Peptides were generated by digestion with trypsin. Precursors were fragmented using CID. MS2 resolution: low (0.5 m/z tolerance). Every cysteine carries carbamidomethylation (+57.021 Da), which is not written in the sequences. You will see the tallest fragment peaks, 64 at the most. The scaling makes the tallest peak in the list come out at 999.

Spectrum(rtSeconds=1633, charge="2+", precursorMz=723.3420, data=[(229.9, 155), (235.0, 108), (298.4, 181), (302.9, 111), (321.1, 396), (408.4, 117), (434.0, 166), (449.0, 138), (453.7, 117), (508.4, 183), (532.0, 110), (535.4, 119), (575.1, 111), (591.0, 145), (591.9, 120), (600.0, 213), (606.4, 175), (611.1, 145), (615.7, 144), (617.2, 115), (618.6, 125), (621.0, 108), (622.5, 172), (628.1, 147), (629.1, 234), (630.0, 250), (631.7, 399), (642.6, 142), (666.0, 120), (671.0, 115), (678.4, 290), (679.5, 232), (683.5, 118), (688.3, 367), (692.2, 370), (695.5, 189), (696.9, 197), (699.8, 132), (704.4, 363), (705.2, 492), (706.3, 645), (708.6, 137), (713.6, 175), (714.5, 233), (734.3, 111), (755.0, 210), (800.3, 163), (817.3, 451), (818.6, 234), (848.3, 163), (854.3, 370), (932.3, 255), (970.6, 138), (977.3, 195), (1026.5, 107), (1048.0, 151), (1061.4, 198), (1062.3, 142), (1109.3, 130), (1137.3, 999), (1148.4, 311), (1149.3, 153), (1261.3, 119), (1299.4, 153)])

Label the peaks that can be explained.
629.1 is b_6, 631.7 is y_11²⁺, 714.5 is parent-H2O²⁺, 817.3 is y_7, 932.3 is y_8, 1061.4 is y_9, 1062.3 is y_9 13C, 1148.4 is y_10, 1149.3 is y_10 13C, 1299.4 is b_12

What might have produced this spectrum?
{"SPISEDPENTQTK": "99%"}

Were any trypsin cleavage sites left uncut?
No site was missed.

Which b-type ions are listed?
b6 and b12.